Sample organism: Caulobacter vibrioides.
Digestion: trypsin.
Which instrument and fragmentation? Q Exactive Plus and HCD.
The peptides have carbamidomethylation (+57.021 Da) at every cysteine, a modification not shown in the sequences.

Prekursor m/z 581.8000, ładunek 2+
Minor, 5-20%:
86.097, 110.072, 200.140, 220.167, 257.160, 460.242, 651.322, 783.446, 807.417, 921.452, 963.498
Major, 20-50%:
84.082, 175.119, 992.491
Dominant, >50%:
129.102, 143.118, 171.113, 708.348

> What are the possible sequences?
AVAGGVGGANYAR - confident, 99%

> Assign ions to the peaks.
143.118: a2; 171.113: b2; 175.119: y1; 651.322: y6; 708.348: y7; 807.417: y8; 921.452: y10; 992.491: y11

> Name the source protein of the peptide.
Killing protein CdzD (cdzD, A0A0H3J1I9), residues 26 to 38.

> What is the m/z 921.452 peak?
m/z 921.452: y10, the last 10 residues (GGVGGANYAR), charge 1+.

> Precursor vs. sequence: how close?
theoretical_mz=581.8018; error=-3.1 ppm.